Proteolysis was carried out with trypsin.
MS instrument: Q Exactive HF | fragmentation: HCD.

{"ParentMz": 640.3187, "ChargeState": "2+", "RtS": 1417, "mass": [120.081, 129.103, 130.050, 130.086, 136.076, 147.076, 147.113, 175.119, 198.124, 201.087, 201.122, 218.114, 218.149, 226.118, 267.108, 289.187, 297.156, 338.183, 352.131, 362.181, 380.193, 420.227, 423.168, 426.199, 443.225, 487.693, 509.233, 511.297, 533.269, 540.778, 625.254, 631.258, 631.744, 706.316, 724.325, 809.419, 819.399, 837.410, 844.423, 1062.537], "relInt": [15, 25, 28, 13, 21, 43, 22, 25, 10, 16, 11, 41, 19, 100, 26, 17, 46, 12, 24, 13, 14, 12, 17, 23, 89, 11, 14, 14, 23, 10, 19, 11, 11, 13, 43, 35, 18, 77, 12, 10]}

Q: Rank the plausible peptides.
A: HEIEGTGLPQAQ
Confidence: 99%

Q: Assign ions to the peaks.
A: 147.08 y1, 218.11 y2, 443.23 y4, 267.11 b2, 380.19 b3, 509.23 b4, 724.33 b7, 837.41 b8, 130.05 y1-NH3, 201.09 y2-NH3, 426.20 y4-NH3, 362.18 b3-H2O, 706.32 b7-H2O, 819.40 b8-H2O, 809.42 a8, 198.12 PQ-CO internal, 226.12 PQ internal, 297.16 PQA internal